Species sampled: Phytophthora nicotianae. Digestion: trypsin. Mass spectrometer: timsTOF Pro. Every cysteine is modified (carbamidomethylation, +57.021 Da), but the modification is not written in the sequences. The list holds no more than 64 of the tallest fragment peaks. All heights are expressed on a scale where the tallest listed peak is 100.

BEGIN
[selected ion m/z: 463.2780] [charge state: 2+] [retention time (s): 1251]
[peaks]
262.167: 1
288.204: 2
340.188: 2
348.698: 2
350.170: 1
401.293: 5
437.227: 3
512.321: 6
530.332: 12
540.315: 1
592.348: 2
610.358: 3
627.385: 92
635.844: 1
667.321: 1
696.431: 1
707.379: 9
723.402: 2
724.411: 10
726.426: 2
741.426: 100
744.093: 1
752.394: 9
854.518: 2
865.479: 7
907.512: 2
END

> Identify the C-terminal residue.
Arginine, R.

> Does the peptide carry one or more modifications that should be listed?
No, none to report.

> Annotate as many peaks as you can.
288.20 (y2 +LR), 401.29 (y3 +L), 530.33 (y4 +E), 627.39 (y5 +P), 741.43 (y6 +N), 854.52 (y7 +I), 512.32 (y4-H2O), 610.36 (y5-NH3), 724.41 (y6-NH3), 340.19 (int(PEL))

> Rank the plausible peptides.
AINPELLR - very strong, 99%

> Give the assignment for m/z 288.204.
mz=288.204; ion=y2; description=the last 2 residues (LR), charge 1+